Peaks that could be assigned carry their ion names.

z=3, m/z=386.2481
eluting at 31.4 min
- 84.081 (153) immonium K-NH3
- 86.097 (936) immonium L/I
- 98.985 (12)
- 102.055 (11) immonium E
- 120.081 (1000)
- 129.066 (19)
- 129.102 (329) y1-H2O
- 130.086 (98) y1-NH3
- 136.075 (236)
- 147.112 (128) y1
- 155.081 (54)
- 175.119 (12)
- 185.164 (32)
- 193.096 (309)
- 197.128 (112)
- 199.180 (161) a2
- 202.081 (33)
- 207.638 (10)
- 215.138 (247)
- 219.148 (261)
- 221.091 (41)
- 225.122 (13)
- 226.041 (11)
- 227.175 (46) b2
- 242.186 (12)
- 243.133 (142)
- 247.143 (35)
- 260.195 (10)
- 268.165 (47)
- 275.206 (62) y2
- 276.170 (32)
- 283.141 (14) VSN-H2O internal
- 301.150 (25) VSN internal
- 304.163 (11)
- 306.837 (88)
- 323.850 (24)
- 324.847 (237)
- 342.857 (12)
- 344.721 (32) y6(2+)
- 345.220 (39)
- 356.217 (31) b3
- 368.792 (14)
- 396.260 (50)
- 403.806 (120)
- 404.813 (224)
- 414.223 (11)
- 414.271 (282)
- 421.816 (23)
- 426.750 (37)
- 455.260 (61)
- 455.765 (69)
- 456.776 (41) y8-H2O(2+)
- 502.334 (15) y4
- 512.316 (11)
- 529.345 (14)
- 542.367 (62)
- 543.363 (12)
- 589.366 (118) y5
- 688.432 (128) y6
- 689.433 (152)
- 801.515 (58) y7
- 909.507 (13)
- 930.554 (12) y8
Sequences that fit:
  ILEIVSNIKK: 99%
Formula: C53H97N13O15; Monoisotopic mass: 1155.7227 Da; Error: -0.2 ppm; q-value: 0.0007

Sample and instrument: Species: Xenopus laevis. Protein digestion was performed with trypsin. Source instrument: Q Exactive Plus.